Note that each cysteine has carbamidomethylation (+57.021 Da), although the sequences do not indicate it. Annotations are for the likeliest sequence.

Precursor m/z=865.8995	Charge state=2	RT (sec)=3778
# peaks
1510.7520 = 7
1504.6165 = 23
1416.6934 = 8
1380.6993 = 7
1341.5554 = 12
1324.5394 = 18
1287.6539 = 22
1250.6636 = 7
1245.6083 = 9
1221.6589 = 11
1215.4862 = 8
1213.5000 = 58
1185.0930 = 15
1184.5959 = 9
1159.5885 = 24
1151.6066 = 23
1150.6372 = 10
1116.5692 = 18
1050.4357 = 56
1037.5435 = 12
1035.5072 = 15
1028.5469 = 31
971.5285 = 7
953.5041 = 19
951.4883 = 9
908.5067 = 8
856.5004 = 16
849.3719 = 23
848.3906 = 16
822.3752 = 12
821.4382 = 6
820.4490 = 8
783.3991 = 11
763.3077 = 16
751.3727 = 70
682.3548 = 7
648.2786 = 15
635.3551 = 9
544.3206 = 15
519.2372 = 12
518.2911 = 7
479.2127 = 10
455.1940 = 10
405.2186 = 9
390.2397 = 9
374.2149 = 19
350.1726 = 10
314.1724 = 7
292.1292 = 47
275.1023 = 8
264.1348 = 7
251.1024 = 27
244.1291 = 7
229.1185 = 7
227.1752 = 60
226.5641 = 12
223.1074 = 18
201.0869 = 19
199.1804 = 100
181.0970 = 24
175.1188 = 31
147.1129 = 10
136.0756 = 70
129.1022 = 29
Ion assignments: 147.1129 y1+ +K, 519.2372 y4+ +NEE, 648.2786 y5+ +E, 763.3077 y6+ +D, 1050.4357 y8+ +WT, 1213.5000 y9+ +Y, 1341.5554 y10+ +Q, 1504.6165 y11+ +Y, 227.1752 b2+ +II, 390.2397 b3+ +Y, 518.2911 b4+ +Q, 129.1022 y1-H2O+, 1324.5394 y10-NH3+, 199.1804 a2+, 455.1940 internal YQY, 136.0756 imm. Y
ID: IIYQYWTDENEEK (confidence 99%)
Intensity explained: 41%
Cleavages seen: 8 of 12
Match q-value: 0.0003
Observed mass: 1729.784 Da
Residues the ladder does not order: W6-T7, N10-E12
Probable second peptide in the scan: AEIEGAMGDAQIGLQAR, 2+, precursor 865.43. Ions: 175.1188 y1+, 201.0869 b2+, 314.1724 b3+, 374.2149 y3+, 544.3206 y5+, 856.5004 y8+, 971.5285 y9+, 1028.5469 y10+, 1159.5885 y11+, 1416.6934 y14+

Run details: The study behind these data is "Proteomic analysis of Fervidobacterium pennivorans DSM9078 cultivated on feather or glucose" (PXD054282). Organism of origin: Fervidobacterium pennivorans DSM 9078. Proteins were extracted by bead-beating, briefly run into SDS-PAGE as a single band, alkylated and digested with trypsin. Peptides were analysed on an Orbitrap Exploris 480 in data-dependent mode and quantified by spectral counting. Recorded for this sample: strain: DSM 9078; genome: CP003260. Digestion protease: trypsin. Data acquired on Orbitrap Exploris 480.